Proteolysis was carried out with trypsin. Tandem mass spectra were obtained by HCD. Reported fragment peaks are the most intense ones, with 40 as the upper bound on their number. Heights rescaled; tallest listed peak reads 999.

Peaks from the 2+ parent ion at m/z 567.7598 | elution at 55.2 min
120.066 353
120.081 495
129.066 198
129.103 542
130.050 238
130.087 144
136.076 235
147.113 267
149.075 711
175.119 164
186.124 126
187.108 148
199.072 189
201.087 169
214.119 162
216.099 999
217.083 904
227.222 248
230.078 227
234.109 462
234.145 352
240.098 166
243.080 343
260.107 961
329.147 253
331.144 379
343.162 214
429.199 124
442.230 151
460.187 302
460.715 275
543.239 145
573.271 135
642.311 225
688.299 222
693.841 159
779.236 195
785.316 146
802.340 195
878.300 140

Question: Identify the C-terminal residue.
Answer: Threonine, symbol T.

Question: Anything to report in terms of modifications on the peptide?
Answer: None.

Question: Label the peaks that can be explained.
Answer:
y_1 +T: 120.066
y_2 +N: 234.109
b_2 +MQ: 260.107
b_3 +A: 331.144
b_4 +E: 460.187
b_5 +L: 573.271
b_6 +D: 688.299
b_7 +N: 802.340
y_2-H2O: 216.099
y_2-NH3: 217.083
b_2-NH3: 243.080
b_7-NH3: 785.316
internal NV-CO: 186.124
internal AE: 201.087
internal NV: 214.119
internal DN: 230.078
internal QAE: 329.147
internal LDN: 343.162
internal AELD: 429.199
internal QAEL: 442.230

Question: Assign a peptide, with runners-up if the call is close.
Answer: {"MQAELDNVNT": "almost certain"}

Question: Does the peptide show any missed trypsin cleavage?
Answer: No site was missed.